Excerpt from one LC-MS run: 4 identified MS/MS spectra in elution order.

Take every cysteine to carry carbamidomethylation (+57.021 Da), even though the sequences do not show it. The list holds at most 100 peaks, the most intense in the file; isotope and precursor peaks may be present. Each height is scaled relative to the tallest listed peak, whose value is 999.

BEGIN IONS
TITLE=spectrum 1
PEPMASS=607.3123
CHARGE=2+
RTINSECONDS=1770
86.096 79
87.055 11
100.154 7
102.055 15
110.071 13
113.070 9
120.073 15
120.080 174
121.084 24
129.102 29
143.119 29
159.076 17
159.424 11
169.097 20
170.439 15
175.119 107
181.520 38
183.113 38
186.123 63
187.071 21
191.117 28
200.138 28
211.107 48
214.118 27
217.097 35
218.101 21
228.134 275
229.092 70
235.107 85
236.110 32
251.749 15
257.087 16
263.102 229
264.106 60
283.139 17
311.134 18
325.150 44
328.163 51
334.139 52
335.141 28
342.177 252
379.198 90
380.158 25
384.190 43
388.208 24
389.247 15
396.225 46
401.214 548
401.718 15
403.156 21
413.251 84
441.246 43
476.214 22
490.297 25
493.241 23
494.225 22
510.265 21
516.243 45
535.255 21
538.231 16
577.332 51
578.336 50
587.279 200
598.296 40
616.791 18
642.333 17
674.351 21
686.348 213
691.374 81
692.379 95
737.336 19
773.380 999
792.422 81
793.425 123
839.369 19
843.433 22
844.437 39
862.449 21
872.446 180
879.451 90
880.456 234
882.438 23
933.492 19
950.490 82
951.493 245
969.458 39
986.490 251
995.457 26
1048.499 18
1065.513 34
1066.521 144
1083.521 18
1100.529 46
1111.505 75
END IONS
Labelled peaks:
773.380 → y7
401.214 → y3
228.134 → b2
342.177 → b3
986.490 → y9
686.348 → y6
587.279 → y5
872.446 → y8
175.119 → y1
413.251 → a4
86.096 → imm L/I
229.092 → int NN
186.123 → int NV-CO
328.163 → int NNV
211.107 → b2-NH3
1100.529 → y10
516.243 → y4
325.150 → b3-NH3
384.190 → y3-NH3
441.246 → b4
969.458 → y9-NH3
200.138 → a2
214.118 → int NV
510.265 → b5-H2O
187.071 → int AD
159.076 → int AD-CO
102.055 → imm E
87.055 → imm N
Proposed peptide: LNNVSVADPER
How sure: 99%
Monoisotopic mass: 1212.6099 Da | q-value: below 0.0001 | Precursor neutral mass: 1212.610 Da
Probably co-isolated: FDASTNSTTLR (2+), giving b2 263.102, b3 334.139, y3 389.247, y4 490.297, y5 577.332, y6 691.374, y7 792.422, y8 879.451, y9 950.490, y10 1065.513

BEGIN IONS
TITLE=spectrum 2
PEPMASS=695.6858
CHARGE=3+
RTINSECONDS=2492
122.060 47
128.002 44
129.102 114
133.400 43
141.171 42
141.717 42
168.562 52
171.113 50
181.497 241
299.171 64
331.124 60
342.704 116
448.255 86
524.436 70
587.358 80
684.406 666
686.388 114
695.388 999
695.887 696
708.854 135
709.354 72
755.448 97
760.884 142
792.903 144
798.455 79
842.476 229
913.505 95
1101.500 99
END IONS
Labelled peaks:
684.406 → y8
842.476 → y10
342.704 → y8^2+
129.102 → y1-H2O
1101.500 → b11
755.448 → y9
913.505 → y11
448.255 → y11-H2O^2+
587.358 → y7
331.124 → int GASD
171.113 → int LG
Proposed peptide: EKAEALGASDEAASAPGVAGGVK
How sure: 90%
Monoisotopic mass: 2084.0386 Da | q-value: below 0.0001 | Precursor neutral mass: 2084.036 Da

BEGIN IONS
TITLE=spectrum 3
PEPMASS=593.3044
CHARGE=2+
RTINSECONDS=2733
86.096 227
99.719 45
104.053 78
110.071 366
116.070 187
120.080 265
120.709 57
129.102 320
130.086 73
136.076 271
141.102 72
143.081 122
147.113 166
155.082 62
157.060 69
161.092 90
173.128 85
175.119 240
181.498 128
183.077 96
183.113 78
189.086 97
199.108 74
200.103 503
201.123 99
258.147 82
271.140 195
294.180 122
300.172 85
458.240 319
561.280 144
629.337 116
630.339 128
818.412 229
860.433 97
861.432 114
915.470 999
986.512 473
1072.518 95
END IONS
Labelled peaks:
915.470 → y8
200.103 → b2
986.512 → y9
458.240 → y8^2+
175.119 → y1
818.412 → y7
86.096 → imm L/I
271.140 → b3
561.280 → y4
201.123 → int SL
183.077 → b2-NH3
300.172 → int LW
173.128 → int SL-CO
258.147 → int GSL
183.113 → int SL-H2O
155.082 → int PG
Proposed peptide: AQAPGSLWAER
How sure: 99%
Monoisotopic mass: 1184.5938 Da | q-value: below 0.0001 | Precursor neutral mass: 1184.594 Da

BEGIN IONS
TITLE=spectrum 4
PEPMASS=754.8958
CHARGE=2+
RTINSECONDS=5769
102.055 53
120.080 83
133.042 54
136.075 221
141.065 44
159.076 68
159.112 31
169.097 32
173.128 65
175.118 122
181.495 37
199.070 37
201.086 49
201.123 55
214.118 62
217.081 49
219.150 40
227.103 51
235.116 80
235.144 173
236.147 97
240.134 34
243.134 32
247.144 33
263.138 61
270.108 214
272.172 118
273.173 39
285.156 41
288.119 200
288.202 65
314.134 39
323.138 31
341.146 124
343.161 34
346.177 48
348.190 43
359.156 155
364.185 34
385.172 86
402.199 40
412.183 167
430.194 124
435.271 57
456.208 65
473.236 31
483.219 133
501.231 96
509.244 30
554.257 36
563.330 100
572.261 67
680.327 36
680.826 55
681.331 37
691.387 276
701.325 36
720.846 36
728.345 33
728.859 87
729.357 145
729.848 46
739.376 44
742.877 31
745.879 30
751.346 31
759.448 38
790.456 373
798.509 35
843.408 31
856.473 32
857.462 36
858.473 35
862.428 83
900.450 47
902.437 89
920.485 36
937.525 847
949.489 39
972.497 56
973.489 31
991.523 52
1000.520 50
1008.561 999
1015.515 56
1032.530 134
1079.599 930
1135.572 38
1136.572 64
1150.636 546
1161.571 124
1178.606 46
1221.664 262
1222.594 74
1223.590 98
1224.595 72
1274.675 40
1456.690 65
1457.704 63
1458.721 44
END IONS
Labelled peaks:
1008.561 → y8
1079.599 → y9
937.525 → y7
1150.636 → y10
790.456 → y6
691.387 → y5
1221.664 → y11
270.108 → b3-H2O
288.119 → b3
412.183 → b5-H2O
359.156 → b4
483.219 → b6-H2O
430.194 → b5
341.146 → b4-H2O
175.118 → y1
563.330 → y4
501.231 → b6
120.080 → imm F
159.076 → b2
572.261 → b7
288.202 → y2
214.118 → int AAA
435.271 → y3
102.055 → imm E
201.086 → int EA
217.081 → int SE
141.065 → b2-H2O
285.156 → int AAAA
402.199 → a5
219.150 → int FV-CO
199.070 → int SE-H2O
554.257 → b7-H2O
701.325 → b8-H2O
343.161 → int EAAA
247.144 → int FV
473.236 → a6
Proposed peptide: ASEAAAAFVQQFLR
How sure: 99%
Monoisotopic mass: 1507.7783 Da | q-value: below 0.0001 | Precursor neutral mass: 1507.777 Da

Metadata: Material from Toxoplasma gondii ME49 was analysed. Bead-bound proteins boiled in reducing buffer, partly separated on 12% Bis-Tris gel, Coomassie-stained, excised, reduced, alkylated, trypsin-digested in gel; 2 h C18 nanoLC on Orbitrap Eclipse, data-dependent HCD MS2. Cleavage enzyme: trypsin. MS instrument: Orbitrap Eclipse.